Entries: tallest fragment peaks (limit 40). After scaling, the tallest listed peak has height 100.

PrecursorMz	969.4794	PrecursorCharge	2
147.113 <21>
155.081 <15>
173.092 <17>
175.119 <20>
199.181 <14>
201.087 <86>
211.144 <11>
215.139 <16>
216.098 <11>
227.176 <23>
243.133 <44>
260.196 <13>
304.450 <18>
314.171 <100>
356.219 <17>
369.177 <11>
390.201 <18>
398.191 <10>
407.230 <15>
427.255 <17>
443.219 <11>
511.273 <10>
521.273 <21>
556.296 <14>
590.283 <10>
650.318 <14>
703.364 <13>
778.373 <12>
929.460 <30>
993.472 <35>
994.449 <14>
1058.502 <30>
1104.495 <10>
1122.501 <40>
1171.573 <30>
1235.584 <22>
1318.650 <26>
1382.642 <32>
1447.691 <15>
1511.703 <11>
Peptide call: AELLEFLESQQENM[+15.9949]IK, confident
Precursor mass error: -0.5 ppm; Cleavages seen: 13 of 15; Protein match: DnaJ homolog subfamily C member 13 (DNAJC13, O75165); Position in protein: 1650-1665; Protein's organism: Homo sapiens; Observed mass: 1936.944 Da; Stretches of unproven order: A1-E2, S9-Q10
Peaks accounted for: y1 = 147.11 | y2 = 260.20 | y3 = 407.23 | y4 = 521.27 | y5 = 650.32 | y6 = 778.37 | y8 = 993.47 | y9 = 1122.50 | y10 = 1235.58 | y11 = 1382.64 | y12 = 1511.70 | b2 = 201.09 | b3 = 314.17 | b4 = 427.26 | b5 = 556.30 | b6 = 703.36 | y3-NH3 = 390.20 | y8-CH4SO = 929.46 | y9-CH4SO = 1058.50 | y9-H2O = 1104.50 | a2 = 173.09 | internal LL-CO = 199.18 | internal EL-CO = 215.14 | internal SQ = 216.10 | internal LL = 227.18 | internal EL = 243.13 | internal ELL = 356.22

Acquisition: This sample is of Homo sapiens origin. Sample conditions: material: cells; extract: streptavidin pull-down of biotinylated proteins. Protein digestion was performed with trypsin. Instrument of acquisition: Q Exactive HF. The software merged each recognised isotope cluster into one peak at charge 1.